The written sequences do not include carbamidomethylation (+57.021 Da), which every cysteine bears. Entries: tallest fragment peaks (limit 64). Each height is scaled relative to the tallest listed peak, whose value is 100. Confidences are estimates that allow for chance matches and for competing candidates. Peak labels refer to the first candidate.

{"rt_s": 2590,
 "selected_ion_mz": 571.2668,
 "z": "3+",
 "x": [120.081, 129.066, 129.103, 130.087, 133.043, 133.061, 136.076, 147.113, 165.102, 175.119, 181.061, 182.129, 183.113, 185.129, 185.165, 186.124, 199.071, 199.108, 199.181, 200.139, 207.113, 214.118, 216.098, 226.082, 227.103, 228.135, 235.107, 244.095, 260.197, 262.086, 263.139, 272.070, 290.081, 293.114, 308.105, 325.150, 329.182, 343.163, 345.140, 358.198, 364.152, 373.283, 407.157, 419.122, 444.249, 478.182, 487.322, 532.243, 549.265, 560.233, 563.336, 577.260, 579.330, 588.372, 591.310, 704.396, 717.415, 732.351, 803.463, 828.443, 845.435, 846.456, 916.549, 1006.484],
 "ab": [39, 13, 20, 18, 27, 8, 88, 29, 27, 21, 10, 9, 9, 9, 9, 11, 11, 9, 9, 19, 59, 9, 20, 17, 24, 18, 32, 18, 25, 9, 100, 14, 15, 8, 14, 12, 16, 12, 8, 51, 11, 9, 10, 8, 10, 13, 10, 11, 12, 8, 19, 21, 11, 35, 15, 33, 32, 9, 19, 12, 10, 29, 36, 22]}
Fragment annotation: y1 at 147.113, y2 at 260.197, y3 at 373.283, y4 at 487.322, y5 at 588.372, y6 at 717.415, y7 at 846.456, y8 at 1006.484, b2 at 235.107, b3 at 364.152, b5 at 577.260, y1-18 at 129.103, y1-17 at 130.087, y7-18 at 828.443, b5-17 at 560.233, a2 at 207.113, a5 at 549.265, int. ENV-18 at 325.150, int. TNL at 329.182, int. ENV at 343.163, int. ETN at 345.140, int. YEN at 407.157, int. ECE at 419.122, C(cam) immonium at 133.043, Y immonium at 136.076
Top hit: AYENVECEETNLLK
Chance of being right: 0.99
Chemical formula: C72H114N18O28S
Monoisotopic mass: 1710.7771 Da
Precursor error: +0.9 ppm
Intensity explained: 44%
Cleavages seen: 11 of 13
Neutral mass: 1710.779 Da

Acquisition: Protease: trypsin. For these spectra the fragmentation method was HCD.